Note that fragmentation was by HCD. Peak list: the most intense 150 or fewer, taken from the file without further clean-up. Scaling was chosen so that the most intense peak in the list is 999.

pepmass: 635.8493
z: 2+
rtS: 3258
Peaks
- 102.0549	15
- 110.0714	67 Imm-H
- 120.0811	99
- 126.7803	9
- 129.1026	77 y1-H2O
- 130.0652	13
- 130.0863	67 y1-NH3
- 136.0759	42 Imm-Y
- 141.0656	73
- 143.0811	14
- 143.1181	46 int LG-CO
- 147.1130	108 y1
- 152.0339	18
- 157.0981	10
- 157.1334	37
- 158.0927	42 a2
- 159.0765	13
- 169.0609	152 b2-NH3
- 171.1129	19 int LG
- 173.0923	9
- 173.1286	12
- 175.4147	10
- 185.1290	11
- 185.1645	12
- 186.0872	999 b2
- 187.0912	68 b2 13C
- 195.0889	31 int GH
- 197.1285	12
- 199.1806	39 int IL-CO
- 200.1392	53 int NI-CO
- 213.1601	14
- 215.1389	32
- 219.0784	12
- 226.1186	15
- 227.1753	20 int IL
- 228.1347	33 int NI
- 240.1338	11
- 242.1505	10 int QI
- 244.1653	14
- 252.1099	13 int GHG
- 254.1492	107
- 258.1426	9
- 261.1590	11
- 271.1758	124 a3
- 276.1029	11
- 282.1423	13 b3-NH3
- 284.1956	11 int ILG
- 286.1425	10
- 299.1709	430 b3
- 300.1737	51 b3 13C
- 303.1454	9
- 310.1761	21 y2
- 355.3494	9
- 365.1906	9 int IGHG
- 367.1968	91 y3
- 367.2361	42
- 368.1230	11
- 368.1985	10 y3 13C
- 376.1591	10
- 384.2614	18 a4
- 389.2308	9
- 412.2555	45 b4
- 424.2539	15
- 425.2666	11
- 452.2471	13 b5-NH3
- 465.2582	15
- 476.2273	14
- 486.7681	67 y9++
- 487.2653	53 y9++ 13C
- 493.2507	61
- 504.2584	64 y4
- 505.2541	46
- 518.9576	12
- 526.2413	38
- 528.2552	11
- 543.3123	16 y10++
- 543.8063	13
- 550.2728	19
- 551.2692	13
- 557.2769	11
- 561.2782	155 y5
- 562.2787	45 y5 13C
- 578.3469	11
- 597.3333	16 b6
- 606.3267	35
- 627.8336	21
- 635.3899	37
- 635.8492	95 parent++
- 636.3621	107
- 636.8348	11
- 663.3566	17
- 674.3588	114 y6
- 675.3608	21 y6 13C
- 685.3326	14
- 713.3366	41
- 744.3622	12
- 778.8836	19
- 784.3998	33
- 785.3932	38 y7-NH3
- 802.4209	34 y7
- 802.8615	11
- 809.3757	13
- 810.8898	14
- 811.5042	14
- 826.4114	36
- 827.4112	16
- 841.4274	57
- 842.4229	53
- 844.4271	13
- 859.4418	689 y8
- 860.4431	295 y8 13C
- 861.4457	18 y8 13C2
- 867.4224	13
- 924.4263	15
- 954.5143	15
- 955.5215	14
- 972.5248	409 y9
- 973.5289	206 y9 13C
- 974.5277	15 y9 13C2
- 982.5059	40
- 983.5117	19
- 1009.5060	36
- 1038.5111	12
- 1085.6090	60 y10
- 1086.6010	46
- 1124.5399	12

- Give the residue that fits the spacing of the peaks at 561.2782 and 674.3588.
  Difference 113.0806, in line with leucine or isoleucine (L/I) (residue mass 113.0841).

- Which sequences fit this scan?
  ANILGQIGHGYK (confidence 0.99)